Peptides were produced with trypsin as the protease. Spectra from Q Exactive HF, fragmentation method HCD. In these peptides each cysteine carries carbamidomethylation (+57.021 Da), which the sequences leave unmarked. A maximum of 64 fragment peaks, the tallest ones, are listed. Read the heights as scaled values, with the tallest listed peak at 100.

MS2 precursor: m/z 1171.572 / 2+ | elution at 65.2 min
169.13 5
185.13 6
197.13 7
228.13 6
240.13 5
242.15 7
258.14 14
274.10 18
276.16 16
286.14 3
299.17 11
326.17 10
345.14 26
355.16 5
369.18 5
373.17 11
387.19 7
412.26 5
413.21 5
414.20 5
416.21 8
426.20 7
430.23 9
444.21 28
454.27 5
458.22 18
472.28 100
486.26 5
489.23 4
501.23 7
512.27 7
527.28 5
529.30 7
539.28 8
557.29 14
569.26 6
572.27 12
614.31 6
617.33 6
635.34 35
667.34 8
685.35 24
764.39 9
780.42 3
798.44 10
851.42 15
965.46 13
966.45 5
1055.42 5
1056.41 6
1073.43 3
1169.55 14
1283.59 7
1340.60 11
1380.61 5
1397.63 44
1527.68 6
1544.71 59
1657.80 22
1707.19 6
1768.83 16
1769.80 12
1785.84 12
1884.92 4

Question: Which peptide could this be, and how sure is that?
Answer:
1) IASDAVQIFGGNGFNSEYPVEK (confidence 99%)

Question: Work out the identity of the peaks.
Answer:
276.16	y2
472.28	y4
635.34	y5
764.39	y6
851.42	y7
965.46	y8
1169.55	y10
1283.59	y11
1340.60	y12
1397.63	y13
1544.71	y14
1657.80	y15
1785.84	y16
1884.92	y17
185.13	b2
387.19	b4
458.22	b5
557.29	b6
685.35	b7
798.44	b8
258.14	y2-H2O
454.27	y4-H2O
617.33	y5-H2O
1380.61	y13-NH3
1527.68	y14-NH3
1768.83	y16-NH3
369.18	b4-H2O
539.28	b6-H2O
667.34	b7-H2O
780.42	b8-H2O
430.23	a5
529.30	a6
169.13	int. PV-CO
197.13	int. PV
228.13	int. VQ
242.15	int. QI
274.10	int. ASD
286.14	int. DAV
299.17	int. AVQ
326.17	int. PVE
345.14	int. ASDA
373.17	int. SDAV
412.26	int. AVQI
414.20	int. DAVQ
489.23	int. EYPV

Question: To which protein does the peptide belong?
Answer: Medium-chain specific acyl-CoA dehydrogenase, mitochondrial (Mcad, Q9VSA3), residues 364 to 385.

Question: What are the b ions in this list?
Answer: b2, b4, b5, b6, b7 and b8.